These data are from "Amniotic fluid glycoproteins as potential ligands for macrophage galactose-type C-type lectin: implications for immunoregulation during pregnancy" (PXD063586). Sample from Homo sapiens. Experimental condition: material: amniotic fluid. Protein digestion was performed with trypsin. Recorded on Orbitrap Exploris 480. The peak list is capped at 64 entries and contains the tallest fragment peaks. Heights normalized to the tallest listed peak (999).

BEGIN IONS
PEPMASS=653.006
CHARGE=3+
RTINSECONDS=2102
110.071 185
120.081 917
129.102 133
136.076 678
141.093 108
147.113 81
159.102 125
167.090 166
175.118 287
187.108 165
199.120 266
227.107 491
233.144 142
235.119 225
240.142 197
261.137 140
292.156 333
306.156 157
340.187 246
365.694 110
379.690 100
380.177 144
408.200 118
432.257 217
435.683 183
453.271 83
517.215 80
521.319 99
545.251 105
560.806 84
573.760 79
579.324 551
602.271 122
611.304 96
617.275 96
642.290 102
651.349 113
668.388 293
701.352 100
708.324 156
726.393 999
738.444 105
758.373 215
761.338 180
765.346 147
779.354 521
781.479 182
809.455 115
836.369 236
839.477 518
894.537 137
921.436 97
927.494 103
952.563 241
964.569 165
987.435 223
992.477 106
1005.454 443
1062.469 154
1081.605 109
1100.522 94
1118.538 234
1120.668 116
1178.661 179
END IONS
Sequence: HPYFYAPELLFFAK[+58.0055]R (fair, 75%)
Precursor neutral mass: 1955.996 Da
What each peak is:
- y5, 726.39
- imm F, 120.08
- imm Y, 136.08
- y4, 579.32
- b6, 779.35
- y6, 839.48
- b8, 1005.45
- y1, 175.12
- internal PEL, 340.19
- y7, 952.56
- b9, 1118.54
- b2, 235.12
- b8-18, 987.44
- y3, 432.26
- imm H, 110.07
- b6-18, 761.34
- y9, 1178.66
- b5, 708.32
- b3-18, 380.18
- y8, 1081.61
- b4, 545.25
- internal PYFYA, 642.29
- b9-18, 1100.52
- internal PELL, 453.27